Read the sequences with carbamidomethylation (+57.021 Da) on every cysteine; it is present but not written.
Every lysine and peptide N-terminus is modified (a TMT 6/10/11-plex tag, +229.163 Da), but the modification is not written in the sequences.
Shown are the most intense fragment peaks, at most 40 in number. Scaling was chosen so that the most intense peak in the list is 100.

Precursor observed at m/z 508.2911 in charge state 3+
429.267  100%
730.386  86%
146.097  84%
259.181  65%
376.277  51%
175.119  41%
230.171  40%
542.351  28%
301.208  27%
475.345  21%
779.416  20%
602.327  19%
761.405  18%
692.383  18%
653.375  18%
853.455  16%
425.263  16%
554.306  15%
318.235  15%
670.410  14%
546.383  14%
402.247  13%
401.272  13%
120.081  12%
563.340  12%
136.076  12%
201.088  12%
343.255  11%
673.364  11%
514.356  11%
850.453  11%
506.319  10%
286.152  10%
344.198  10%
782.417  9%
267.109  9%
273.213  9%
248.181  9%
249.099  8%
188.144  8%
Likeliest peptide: AQLQAEVEHLR
Reliability: almost certain, 99%
Alternative assignments: n/a
Formula: C63[13C]4H112N19[15N]O20
Monoisotopic mass: 1521.8466 Da
Share of listed intensity explained: 39%
Protein match: Signal-induced proliferation-associated 1-like protein 1 (Sipa1l1, Q8C0T5)
Residues: 1741-1751
Organism: Mus musculus
Stretches of unproven order: H9-L10
Fragment matches:
y1: 175.12
intact tag: 230.17
a1: 273.21
b1: 301.21
a2: 401.27
y3: 425.26
b2: 429.27
a3: 514.36
b3: 542.35
y4: 554.31
y5: 653.38
b4: 670.41
y6: 782.42
y7: 853.46

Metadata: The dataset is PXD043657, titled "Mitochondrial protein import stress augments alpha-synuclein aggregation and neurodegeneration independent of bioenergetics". The sample material stems from Mus musculus. Sample conditions: material: spinal cord, Triton X-100 insoluble fraction; extract: 0.5% Triton X-100 insoluble fraction. The protein sample was treated with trypsin for digestion. The spectra were recorded on Orbitrap Fusion Lumos.